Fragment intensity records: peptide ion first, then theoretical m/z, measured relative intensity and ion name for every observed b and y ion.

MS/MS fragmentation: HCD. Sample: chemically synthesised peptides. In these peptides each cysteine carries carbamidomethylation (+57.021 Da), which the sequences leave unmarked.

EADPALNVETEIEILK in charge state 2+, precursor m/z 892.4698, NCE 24
{147.113, 38} [y1]
{201.087, 11} [b2]
{260.197, 71} [y2]
{316.114, 53} [b3]
{373.281, 42} [y3]
{413.167, 11} [b4]
{484.204, 105} [b5]
{502.324, 67} [y4]
{597.288, 255} [b6]
{615.408, 32} [y5]
{650.872, 10} [y11^2+]
{711.331, 76} [b7]
{734.917, 999} [y13^2+]
{744.450, 33} [y6]
{792.430, 140} [y14^2+]
{810.399, 82} [b8]
{827.949, 6} [y15^2+]
{845.498, 103} [y7]
{939.442, 18} [b9]
{974.540, 301} [y8]
{1040.490, 6} [b10]
{1073.609, 183} [y9]
{1169.532, 7} [b11]
{1187.652, 508} [y10]
{1282.616, 11} [b12]
{1300.736, 168} [y11]
{1371.773, 44} [y12]
{1411.659, 11} [b13]
{1468.826, 113} [y13]
{1524.743, 12} [b14]
{1583.853, 16} [y14]
{1637.827, 3} [b15]

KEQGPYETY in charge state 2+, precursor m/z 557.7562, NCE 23
{182.081, 891} [y1]
{258.145, 32} [b2]
{270.642, 6} [b5^2+]
{283.129, 842} [y2]
{352.174, 17} [b6^2+]
{386.203, 163} [b3]
{412.171, 70} [y3]
{416.695, 132} [b7^2+]
{443.225, 55} [b4]
{467.219, 301} [b8^2+]
{575.235, 34} [y4]
{672.288, 54} [y5]
{703.341, 299} [b6]
{729.309, 124} [y6]
{832.384, 999} [b7]
{857.368, 41} [y7]
{933.431, 779} [b8]
{986.410, 4} [y8]

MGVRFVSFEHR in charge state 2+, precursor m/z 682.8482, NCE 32
{175.119, 750} [y1]
{189.069, 97} [b2]
{288.138, 60} [b3]
{312.178, 999} [y2]
{441.220, 27} [y3]
{444.239, 125} [b4]
{539.283, 47} [y8^2+]
{588.289, 36} [y4]
{588.817, 26} [y9^2+]
{591.307, 32} [b5]
{595.792, 80} [b10^2+]
{617.328, 32} [y10^2+]
{675.321, 238} [y5]
{690.376, 22} [b6]
{774.389, 176} [y6]
{921.458, 262} [y7]
{924.476, 93} [b8]
{1053.519, 805} [b9]
{1190.578, 257} [b10]

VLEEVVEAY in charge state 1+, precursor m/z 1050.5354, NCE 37
{182.081, 161} [y1]
{213.160, 999} [b2]
{253.118, 84} [y2]
{342.202, 684} [b3]
{382.161, 32} [y3]
{471.245, 939} [b4]
{481.229, 28} [y4]
{570.313, 157} [b5]
{669.382, 14} [b6]

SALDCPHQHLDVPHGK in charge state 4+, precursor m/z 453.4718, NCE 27
{147.113, 46} [y1]
{159.076, 460} [b2]
{204.134, 143} [y2]
{219.627, 25} [y4^2+]
{341.193, 58} [y3]
{383.216, 21} [y7^2+]
{387.182, 19} [b10^3+]
{387.187, 19} [b4]
{389.872, 22} [y10^3+]
{422.223, 71} [y11^3+]
{438.246, 274} [y4]
{451.746, 51} [y8^2+]
{475.567, 438} [y12^3+]
{513.909, 426} [y13^3+]
{515.775, 18} [y9^2+]
{537.314, 139} [y5]
{551.604, 999} [y14^3+]
{575.283, 179} [y15^3+]
{584.305, 315} [y10^2+]
{632.831, 873} [y11^2+]
{637.783, 19} [b11^2+]
{652.341, 198} [y6]
{687.317, 17} [b12^2+]
{712.846, 373} [y12^2+]
{765.425, 79} [y7]
{770.360, 871} [y13^2+]
{902.484, 64} [y8]

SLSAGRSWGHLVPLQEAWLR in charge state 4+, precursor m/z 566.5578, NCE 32
{175.119, 151} [y1]
{201.123, 193} [b2]
{237.645, 22} [y3^2+]
{273.163, 36} [y4^2+]
{288.155, 11} [b3]
{288.203, 177} [y2]
{401.714, 21} [y6^2+]
{417.891, 32} [b12^3+]
{450.242, 22} [b13^3+]
{474.282, 452} [y3]
{506.782, 141} [y8^2+]
{520.257, 379} [b10^2+]
{545.319, 475} [y4]
{556.317, 17} [y9^2+]
{576.799, 533} [b11^2+]
{626.333, 999} [b12^2+]
{659.343, 13} [b18^3+]
{659.347, 13} [b7]
{674.362, 674} [y5]
{674.860, 148} [b13^2+]
{688.369, 53} [y18^3+]
{731.402, 307} [b14^2+]
{795.431, 95} [b15^2+]
{802.421, 173} [y6]
{845.426, 16} [b8]
{846.454, 16} [y14^2+]
{859.952, 57} [b16^2+]
{895.471, 21} [b17^2+]
{902.448, 25} [b9]
{915.505, 24} [y7]
{1012.557, 122} [y8]
{1039.507, 27} [b10]
{1111.626, 12} [y9]
{1152.591, 23} [b11]
{1251.659, 109} [b12]

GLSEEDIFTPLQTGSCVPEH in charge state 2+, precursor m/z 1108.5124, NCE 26
{156.077, 87} [y1]
{382.172, 214} [y3]
{631.257, 84} [b6]
{744.341, 124} [b7]
{785.325, 115} [y7]
{886.372, 197} [y8]
{891.409, 174} [b8]
{992.457, 181} [b9]
{1224.568, 999} [y11]
{1325.615, 385} [y12]
{1472.684, 426} [y13]
{1700.795, 77} [y15]

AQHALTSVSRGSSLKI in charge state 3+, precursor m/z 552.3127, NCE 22
{132.102, 114} [y1]
{200.103, 263} [b2]
{260.197, 96} [y2]
{337.162, 245} [b3]
{408.199, 96} [b4]
{517.304, 34} [y10^2+]
{521.283, 66} [b5]
{526.286, 45} [b10^2+]
{567.828, 145} [y11^2+]
{598.313, 27} [b12^2+]
{624.370, 233} [y12^2+]
{641.829, 214} [b13^2+]
{659.888, 517} [y13^2+]
{698.371, 525} [b14^2+]
{728.418, 999} [y14^2+]
{762.418, 212} [b15^2+]